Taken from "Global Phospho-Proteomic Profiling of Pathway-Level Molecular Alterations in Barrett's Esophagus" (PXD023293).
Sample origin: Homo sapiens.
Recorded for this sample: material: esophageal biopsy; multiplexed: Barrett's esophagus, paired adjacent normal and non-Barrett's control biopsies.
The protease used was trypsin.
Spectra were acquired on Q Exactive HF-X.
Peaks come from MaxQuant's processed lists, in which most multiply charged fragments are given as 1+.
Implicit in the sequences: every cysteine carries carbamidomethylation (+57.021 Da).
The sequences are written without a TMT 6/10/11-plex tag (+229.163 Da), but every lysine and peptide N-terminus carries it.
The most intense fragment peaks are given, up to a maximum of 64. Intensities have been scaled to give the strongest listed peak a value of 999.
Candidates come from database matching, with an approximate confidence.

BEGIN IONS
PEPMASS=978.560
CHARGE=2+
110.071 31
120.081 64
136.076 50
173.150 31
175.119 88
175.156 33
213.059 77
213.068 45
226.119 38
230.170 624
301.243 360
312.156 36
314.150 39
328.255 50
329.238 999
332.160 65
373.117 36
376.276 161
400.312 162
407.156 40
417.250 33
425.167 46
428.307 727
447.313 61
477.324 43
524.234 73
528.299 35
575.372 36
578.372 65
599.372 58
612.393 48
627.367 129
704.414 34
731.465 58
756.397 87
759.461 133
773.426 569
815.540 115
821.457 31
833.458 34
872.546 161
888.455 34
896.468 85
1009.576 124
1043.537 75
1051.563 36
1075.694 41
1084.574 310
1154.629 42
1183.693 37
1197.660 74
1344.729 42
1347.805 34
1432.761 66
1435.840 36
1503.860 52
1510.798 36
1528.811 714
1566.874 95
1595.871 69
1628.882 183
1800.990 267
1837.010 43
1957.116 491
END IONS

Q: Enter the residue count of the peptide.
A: Length: 17 residues.

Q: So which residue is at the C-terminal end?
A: Arginine, symbol R.

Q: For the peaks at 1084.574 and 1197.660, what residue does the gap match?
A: Gap 113.086: leucine or isoleucine (L/I), residue mass 113.084.

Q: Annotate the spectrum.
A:
b1	329.238
b2	428.307
y15	1528.811
intact tag	230.170
y8	773.426
a1	301.243
y11	1084.574
a2	400.312
b6	872.546
b5	759.461
y1	175.119
y8-NH3	756.397
y12	1197.660
int. PSF	332.160
Imm-F	120.081
a5	731.465
b4	612.393
y13	1344.729
int. PSF-H2O	314.150
b9	1183.693
y15-H2O	1510.798
int. PVD	312.156
y9	888.455

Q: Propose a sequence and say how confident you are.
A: VVPSFLPVDQGGSLVGR - 0.99

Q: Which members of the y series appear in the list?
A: y1, y8, y9, y11, y12, y13 and y15.

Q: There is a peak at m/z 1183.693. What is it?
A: m/z 1183.693 is b9: the first 9 residues (VVPSFLPVD), charge 1+.

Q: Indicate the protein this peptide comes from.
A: Desmoglein-2 (DSG2, Q14126), residues 668 to 684.